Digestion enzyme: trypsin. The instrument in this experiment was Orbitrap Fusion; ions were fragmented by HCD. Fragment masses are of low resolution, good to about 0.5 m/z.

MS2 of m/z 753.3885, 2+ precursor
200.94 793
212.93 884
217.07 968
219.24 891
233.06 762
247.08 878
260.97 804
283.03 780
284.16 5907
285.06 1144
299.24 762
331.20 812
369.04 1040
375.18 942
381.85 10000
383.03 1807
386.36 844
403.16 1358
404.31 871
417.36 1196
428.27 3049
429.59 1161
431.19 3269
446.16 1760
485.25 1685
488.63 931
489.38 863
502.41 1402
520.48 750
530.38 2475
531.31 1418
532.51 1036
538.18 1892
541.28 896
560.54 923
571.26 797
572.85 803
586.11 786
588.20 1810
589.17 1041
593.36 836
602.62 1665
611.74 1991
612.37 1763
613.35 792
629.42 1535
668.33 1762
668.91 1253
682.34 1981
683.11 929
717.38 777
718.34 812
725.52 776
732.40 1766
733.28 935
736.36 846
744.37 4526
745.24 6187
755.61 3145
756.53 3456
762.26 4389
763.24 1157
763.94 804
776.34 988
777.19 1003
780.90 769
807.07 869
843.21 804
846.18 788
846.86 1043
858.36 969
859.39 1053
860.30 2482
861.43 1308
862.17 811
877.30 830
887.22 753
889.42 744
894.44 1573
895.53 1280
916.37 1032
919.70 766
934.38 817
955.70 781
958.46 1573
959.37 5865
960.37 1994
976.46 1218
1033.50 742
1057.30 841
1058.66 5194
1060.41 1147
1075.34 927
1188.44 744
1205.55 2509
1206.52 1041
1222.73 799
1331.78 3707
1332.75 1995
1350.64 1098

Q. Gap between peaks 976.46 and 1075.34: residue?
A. Measured gap 98.88 versus residue mass 99.07: a match to valine (V).

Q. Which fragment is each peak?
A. {"y3": 446.16, "y6": 762.26, "y6^2+": 381.85, "y7": 877.30, "y8": 976.46, "y9": 1075.34, "y9^2+": 538.18, "y10": 1222.73, "y10^2+": 611.74, "y11^2+": 668.33, "b3": 284.16, "b4": 431.19, "b5": 530.38, "b6": 629.42, "b10": 1060.41, "b12": 1331.78, "y7-NH3": 860.30, "y8-NH3": 959.37, "y10-NH3": 1205.55, "a4": 403.16, "y6 iso1": 763.24, "y7-NH3 iso1": 861.43, "y8-NH3 iso1": 960.37, "y10-NH3 iso1": 1206.52, "b12 iso1": 1332.75}

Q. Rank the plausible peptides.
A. GLIFVVDSNDRDR (prob. 99%)

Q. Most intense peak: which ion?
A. The annotation at m/z 381.85 is y6^2+, which stands for the last 6 residues (SNDRDR), charge 2+.

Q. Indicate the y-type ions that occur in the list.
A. y3, y6, y7, y8, y9, y10 and y11.